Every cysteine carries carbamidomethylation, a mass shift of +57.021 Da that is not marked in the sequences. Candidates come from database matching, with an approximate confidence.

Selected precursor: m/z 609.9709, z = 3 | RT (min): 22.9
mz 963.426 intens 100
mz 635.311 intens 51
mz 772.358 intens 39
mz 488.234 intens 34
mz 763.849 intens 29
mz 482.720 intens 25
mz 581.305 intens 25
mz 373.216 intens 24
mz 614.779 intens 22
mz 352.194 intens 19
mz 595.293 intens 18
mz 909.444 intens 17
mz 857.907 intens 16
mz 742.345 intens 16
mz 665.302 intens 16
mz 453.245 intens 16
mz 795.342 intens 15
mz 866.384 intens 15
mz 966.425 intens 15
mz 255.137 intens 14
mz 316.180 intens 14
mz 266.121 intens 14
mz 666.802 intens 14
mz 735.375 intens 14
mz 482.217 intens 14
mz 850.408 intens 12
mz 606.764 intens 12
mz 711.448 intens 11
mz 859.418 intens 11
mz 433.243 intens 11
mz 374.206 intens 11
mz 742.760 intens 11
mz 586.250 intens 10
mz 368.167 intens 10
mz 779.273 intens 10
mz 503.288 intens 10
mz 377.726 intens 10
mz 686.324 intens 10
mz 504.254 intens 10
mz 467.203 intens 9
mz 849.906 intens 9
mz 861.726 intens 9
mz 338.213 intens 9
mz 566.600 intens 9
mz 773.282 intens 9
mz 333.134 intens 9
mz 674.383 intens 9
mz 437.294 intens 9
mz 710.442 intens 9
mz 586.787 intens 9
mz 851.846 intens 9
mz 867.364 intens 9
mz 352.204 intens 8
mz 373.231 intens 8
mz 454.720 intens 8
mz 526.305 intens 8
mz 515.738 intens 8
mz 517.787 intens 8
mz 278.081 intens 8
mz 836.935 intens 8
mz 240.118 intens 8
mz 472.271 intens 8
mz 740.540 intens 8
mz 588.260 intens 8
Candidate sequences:
1) IK(+43.01)TLTHQPACFDTPR (confidence 0.90)
Chemical formula: C79H126N24O24S
Calculated mass: 1826.9098 Da
Explained intensity: 44%
Cleavages seen: 10 of 14
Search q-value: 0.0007
Measured neutral mass: 1826.891 Da
Order taken from the database: T3-L4, H6-Q7, T13-R15
Fragment annotation:
mz 963.426 intens 100 y8
mz 635.311 intens 51 y5
mz 772.358 intens 39 y13++
mz 488.234 intens 34 y4
mz 763.849 intens 29 y13-NH3++
mz 482.720 intens 25 n/a
mz 581.305 intens 25 n/a
mz 373.216 intens 24 y3
mz 614.779 intens 22 y10++
mz 352.194 intens 19 internal LTH
mz 595.293 intens 18 n/a
mz 909.444 intens 17 n/a
mz 857.907 intens 16 y14++
mz 742.345 intens 16 n/a
mz 665.302 intens 16 y11++
mz 453.245 intens 16 internal TLTH
mz 795.342 intens 15 y6
mz 866.384 intens 15 y7
mz 966.425 intens 15 n/a
mz 255.137 intens 14 n/a
mz 316.180 intens 14 n/a
mz 266.121 intens 14 n/a
mz 666.802 intens 14 n/a
mz 735.375 intens 14 n/a
mz 482.217 intens 14 y8++
mz 850.408 intens 12 n/a
mz 606.764 intens 12 n/a
mz 711.448 intens 11 n/a
mz 859.418 intens 11 n/a
mz 433.243 intens 11 b7++
mz 374.206 intens 11 n/a
mz 742.760 intens 11 n/a
mz 586.250 intens 10 n/a
mz 368.167 intens 10 n/a
mz 779.273 intens 10 n/a
mz 503.288 intens 10 n/a
mz 377.726 intens 10 n/a
mz 686.324 intens 10 n/a
mz 504.254 intens 10 n/a
mz 467.203 intens 9 n/a
mz 849.906 intens 9 n/a
mz 861.726 intens 9 n/a
mz 338.213 intens 9 n/a
mz 566.600 intens 9 n/a
mz 773.282 intens 9 n/a
mz 333.134 intens 9 n/a
mz 674.383 intens 9 n/a
mz 437.294 intens 9 n/a
mz 710.442 intens 9 n/a
mz 586.787 intens 9 n/a
mz 851.846 intens 9 n/a
mz 867.364 intens 9 n/a
mz 352.204 intens 8 n/a
mz 373.231 intens 8 n/a
mz 454.720 intens 8 n/a
mz 526.305 intens 8 n/a
mz 515.738 intens 8 n/a
mz 517.787 intens 8 n/a
mz 278.081 intens 8 n/a
mz 836.935 intens 8 n/a
mz 240.118 intens 8 n/a
mz 472.271 intens 8 n/a
mz 740.540 intens 8 n/a
mz 588.260 intens 8 n/a

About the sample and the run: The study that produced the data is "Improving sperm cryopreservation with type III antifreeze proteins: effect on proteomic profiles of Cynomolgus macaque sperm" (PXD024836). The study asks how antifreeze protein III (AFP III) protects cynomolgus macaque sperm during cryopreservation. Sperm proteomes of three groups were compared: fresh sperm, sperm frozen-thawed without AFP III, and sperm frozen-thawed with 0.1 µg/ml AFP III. The peptides result from digestion with trypsin. Tandem mass spectra were obtained on timsTOF Pro.